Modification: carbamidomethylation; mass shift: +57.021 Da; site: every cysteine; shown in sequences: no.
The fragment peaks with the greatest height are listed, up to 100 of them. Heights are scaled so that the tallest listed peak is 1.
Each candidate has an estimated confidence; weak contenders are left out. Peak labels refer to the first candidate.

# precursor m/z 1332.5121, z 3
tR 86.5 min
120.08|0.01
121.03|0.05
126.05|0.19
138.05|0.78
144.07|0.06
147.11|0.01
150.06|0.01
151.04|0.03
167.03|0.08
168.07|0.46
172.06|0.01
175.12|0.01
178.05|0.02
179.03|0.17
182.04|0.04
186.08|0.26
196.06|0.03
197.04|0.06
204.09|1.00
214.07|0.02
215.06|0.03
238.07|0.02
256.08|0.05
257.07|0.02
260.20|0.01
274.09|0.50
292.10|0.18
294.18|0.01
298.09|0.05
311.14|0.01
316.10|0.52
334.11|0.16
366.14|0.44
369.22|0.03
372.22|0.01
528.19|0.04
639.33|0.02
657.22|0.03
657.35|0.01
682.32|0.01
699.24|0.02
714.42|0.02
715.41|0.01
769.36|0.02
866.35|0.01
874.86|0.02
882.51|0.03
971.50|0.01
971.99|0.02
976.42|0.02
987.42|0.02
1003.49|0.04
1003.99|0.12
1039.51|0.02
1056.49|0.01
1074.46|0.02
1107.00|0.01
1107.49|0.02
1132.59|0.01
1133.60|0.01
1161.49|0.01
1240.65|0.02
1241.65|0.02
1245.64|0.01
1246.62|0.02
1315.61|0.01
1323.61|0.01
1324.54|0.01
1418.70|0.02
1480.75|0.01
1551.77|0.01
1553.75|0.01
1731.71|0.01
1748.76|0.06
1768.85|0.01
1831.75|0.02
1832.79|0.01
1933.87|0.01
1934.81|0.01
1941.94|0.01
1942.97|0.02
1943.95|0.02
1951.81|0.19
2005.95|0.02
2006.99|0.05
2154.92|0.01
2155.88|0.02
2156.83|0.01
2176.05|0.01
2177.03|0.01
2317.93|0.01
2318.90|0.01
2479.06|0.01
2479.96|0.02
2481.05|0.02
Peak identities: 147.11 y1+ +K, 294.18 y2+ +F, 682.32 y5+ +CEV, 769.36 y6+ +S, 987.42 y8+ +SM, 1074.46 y9+ +S, 1161.49 y10+ +S, 311.14 b2+ +YF, 138.05 HexNAc fragment, 144.07 HexNAc fragment, 168.07 HexNAc-2H2O, 186.08 HexNAc-H2O, 204.09 HexNAc, 274.09 NeuAc-H2O, 292.10 NeuAc, 366.14 HexHexNAc, 528.19 Hex2HexNAc, 874.86 Y0++, 976.42 Y1++, 1951.81 Y1+, 120.08 immonium F
Interpretation: YFYN[Glycan:HexNAc5Hex4NeuAc2]SSSMSCEVFK with an M+1 precursor - high
PTMs: an N-glycan of composition HexNAc5Hex4NeuAc2 on N4 | Elemental formula: C164H248N24O86S2 | Calculated mass: 3993.5212 Da | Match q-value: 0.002 | Protein match: Protein AMBP (LOC127370529, A0A8P4GKL5) | Measured neutral mass: 3994.514 Da (M+1 peak) | Order taken from the database: Y1-F2, Y3-N4, S7-M8, C10-V12

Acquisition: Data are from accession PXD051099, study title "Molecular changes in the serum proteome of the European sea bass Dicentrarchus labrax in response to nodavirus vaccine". organism=Dicentrarchus labrax. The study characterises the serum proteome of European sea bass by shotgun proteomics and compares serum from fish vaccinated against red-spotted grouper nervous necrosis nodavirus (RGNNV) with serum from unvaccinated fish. Sample details: material: blood serum. Cleaved with trypsin. Acquisition instrument: Orbitrap Exploris 480.